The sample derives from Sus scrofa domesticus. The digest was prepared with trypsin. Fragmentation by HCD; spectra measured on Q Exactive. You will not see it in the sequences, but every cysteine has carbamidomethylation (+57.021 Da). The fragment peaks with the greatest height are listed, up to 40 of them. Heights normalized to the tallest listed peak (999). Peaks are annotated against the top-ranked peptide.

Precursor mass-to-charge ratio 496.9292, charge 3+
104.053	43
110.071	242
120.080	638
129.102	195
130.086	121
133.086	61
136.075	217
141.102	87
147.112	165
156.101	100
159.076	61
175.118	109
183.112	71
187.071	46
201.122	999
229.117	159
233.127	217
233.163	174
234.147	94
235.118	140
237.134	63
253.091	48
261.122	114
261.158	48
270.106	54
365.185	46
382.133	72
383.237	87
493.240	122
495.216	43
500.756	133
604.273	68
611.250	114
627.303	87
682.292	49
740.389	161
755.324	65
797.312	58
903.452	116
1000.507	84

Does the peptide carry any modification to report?
No, nothing to report.

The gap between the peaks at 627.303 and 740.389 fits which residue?
The observed gap, 113.086, agrees with the residue mass of leucine or isoleucine (L/I), 113.084.

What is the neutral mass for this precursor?
Using (m/z − 1.00728) × 3, the mass is 1487.766 Da.

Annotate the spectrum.
y1 +K = 147.112; y3 +HV = 383.237; y5 +ED = 627.303; y6 +I = 740.389; y7 +Y = 903.452; y8 +P = 1000.507; y8(2+) = 500.756; b2 +DI = 229.117; y1-18 = 129.102; y1-17 = 130.086; a2 = 201.122; int(PY-28) = 233.127; int(LF-28) = 233.163; int(HV) = 237.134; int(DH) = 253.091; int(PY) = 261.122; int(LF) = 261.158; int(EDH) = 382.133; int(IEDH) = 495.216; immonium H = 110.071; immonium F = 120.080; immonium Y = 136.075

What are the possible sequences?
DILFPYIEDHVK
Confidence: 99%
Probable co-eluting peptide: HPGDFGADAQGAMSK/3 at m/z 496.89, with b2 = 235.118; y3 = 365.185; y5 = 493.240; b6 = 611.250; b7 = 682.292; b8 = 797.312